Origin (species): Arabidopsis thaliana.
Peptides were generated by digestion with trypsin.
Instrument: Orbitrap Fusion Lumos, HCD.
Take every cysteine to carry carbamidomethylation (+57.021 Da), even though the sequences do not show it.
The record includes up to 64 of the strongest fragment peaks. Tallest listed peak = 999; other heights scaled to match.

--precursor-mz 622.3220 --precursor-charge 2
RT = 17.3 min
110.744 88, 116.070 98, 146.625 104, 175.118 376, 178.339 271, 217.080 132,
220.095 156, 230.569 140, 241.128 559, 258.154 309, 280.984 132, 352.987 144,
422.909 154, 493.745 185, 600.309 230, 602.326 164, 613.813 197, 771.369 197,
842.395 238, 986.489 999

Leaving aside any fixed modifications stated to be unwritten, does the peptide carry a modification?
No, none to report.

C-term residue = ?
Arginine [R].

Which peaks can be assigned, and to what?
[(175.118, "y1 +R"), (602.326, "y5"), (986.489, "y9"), (493.745, "y9 2+"), (258.154, "b2 +TR"), (771.369, "b7"), (842.395, "b8 +A"), (241.128, "b2-NH3"), (613.813, "precursor-NH3 2+")]

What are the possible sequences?
TRPSAEEAVQR
Posterior probability: 0.99
Competing matches: n/a

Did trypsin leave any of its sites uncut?
No missed cleavages.